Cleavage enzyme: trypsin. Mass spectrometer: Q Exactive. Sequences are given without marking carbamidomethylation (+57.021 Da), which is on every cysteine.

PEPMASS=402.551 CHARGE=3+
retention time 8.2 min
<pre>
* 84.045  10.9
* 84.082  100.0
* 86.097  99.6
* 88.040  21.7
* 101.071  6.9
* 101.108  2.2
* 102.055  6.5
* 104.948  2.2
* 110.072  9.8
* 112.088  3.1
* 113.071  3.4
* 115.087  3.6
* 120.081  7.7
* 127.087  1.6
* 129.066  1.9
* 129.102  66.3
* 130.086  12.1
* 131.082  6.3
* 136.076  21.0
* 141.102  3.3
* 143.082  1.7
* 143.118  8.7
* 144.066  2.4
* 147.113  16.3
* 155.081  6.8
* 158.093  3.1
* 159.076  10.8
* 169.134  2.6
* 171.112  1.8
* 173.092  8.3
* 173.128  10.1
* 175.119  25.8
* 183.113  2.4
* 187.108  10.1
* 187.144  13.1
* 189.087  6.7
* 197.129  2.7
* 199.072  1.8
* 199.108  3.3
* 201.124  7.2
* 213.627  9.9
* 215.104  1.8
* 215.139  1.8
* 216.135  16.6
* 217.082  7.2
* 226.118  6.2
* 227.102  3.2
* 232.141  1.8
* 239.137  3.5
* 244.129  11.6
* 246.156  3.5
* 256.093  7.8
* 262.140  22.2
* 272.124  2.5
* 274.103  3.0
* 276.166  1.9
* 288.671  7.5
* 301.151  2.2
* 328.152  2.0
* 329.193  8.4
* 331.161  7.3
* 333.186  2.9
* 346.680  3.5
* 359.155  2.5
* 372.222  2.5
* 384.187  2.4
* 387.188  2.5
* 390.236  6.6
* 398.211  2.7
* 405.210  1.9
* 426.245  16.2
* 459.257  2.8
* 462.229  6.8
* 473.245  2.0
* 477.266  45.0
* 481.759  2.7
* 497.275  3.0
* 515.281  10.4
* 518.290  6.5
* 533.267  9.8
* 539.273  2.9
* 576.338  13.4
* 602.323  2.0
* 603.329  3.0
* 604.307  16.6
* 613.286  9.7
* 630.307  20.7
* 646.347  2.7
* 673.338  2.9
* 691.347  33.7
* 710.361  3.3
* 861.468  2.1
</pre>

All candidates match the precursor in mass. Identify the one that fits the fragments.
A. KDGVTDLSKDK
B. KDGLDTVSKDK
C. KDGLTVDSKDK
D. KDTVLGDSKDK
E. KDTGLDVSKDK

It is E, KDTGLDVSKDK. The b and y ion matches total 9 for A, 12 for B, 10 for C, 10 for D and 14 for E.

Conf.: secure, 99%
What each peak is:
mz,ion
84.08,K-NH3 immonium
86.10,L/I immonium
129.10,y1-H2O
477.27,y4
262.14,y2
88.04,D immonium
630.31,b6
216.14,a2
147.11,y1
576.34,y5
130.09,y1-NH3
244.13,b2
515.28,b5
187.11,y3-NH3²⁺
613.29,b6-NH3
173.09,b3²⁺
256.09,DTG-H2O internal
288.67,y5²⁺
331.16,SKD internal
390.24,y3
226.12,b2-H2O
239.14,y4²⁺
227.10,b2-NH3
274.10,DTG internal
497.28,b5-H2O
539.27,y10²⁺
459.26,y4-H2O
481.76,y9²⁺
387.19,DTGL internal
372.22,y3-H2O
384.19,b4-H2O
101.11,a1
861.47,y8
328.15,b3-NH3
473.25,y9-NH3²⁺